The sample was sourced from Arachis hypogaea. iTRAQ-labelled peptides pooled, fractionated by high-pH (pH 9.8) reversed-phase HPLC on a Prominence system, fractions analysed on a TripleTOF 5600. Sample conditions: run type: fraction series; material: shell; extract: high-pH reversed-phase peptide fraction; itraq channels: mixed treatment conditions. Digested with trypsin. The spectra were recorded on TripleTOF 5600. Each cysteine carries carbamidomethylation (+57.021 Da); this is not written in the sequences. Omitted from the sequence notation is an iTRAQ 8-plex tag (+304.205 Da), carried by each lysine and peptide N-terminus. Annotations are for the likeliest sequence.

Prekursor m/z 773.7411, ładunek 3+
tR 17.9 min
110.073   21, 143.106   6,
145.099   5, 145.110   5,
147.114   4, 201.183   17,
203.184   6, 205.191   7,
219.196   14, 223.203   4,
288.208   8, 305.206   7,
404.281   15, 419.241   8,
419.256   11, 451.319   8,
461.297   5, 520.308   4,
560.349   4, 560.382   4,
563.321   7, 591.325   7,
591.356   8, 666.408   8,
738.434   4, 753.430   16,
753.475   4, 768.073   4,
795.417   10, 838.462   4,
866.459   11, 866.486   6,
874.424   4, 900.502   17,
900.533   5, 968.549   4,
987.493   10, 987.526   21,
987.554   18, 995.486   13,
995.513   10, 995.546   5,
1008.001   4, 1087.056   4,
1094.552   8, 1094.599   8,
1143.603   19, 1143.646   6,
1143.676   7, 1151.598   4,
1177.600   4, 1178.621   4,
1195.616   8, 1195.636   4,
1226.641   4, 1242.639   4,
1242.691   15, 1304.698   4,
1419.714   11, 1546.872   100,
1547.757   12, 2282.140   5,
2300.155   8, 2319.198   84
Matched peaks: 451.319: y1 +K, 666.408: y3 +TN, 753.430: y4 +S, 900.502: y5 +F, 987.554: y6 +S, 419.256: b1 +N, 520.308: b2 +T, 795.417: b5 +AFG, 866.459: b6 +A, 995.513: b7 +E, 1094.599: b8 +V, 1195.636: b9 +T, 1419.714: b11 +HS, 1177.600: b9-H2O, 1178.621: b9-NH3, 768.073: parent-NH3+++, 110.073: imm(H)
Putative IDs:
  NTAFGAEVTHSFSTNK (0.99)
Theoretical neutral mass: 2318.2116 Da | Explained intensity: 25% | Cleavages seen: 12 of 15 | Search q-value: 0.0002 | Neutral mass: 2318.201 Da | Residues the ladder does not order: A3-G5, T14-N15